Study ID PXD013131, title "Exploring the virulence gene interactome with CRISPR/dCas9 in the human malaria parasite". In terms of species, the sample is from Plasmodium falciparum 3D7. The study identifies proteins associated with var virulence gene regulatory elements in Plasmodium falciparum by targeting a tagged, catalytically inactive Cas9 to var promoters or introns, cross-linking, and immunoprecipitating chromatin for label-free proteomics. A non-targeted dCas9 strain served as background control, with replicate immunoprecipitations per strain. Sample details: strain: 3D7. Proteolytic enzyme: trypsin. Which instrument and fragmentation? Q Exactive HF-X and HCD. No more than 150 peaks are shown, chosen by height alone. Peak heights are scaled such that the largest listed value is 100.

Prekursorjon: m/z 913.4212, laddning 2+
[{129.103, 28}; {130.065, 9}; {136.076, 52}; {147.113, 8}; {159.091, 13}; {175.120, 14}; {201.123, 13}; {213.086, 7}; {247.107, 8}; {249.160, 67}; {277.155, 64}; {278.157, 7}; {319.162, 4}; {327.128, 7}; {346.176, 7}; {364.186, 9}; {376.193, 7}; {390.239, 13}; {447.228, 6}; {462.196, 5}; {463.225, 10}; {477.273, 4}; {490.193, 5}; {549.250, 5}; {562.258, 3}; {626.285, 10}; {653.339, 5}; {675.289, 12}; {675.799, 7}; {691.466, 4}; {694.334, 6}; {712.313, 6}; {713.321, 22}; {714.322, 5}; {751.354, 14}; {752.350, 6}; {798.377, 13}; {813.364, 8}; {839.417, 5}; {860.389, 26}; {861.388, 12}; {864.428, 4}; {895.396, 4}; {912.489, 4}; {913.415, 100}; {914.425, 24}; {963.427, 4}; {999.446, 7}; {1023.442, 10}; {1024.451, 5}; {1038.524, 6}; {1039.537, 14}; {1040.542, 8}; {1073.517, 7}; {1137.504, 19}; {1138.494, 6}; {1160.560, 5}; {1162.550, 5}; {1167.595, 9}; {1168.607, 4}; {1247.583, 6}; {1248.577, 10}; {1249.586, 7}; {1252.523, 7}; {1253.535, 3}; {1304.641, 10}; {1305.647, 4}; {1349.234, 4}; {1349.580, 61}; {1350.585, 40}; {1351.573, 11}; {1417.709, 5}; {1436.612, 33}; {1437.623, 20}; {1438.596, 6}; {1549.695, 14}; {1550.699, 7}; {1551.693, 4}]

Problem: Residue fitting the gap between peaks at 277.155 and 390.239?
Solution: That is a gap of 113.084, so it matches leucine or isoleucine (L/I) (residue mass 113.084).

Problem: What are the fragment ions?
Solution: immonium Y 136.08 | y1 175.12 | int LS 201.12 | int PD 213.09 | a2 249.16 | b2 277.16 | b2 M+1 278.16 | int PDN 327.13 | int YLS-H2O 346.18 | int YLS 364.19 | y3 376.19 | b3 390.24 | y4 463.23 | b4 477.27 | int PDNY 490.19 | y5 626.29 | y11^2 675.29 | y6 713.32 | y6 M+1 714.32 | y7 860.39 | y7 M+1 861.39 | y8 1023.44 | y8 M+1 1024.45 | y9 1137.50 | y10 1252.52 | y10 M+1 1253.54 | y11 1349.58 | y11 M+1 1350.59 | y12 1436.61 | y12 M+1 1437.62 | y13 1549.70 | y13 M+1 1550.70 | y13 M+2 1551.69

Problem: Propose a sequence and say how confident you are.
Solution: IYLSPDNYFSYSSNR (0.99)

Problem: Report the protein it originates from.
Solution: E3 ubiquitin-protein ligase, putative (PF3D7_1004300, Q8IJZ4), residues 582 to 596.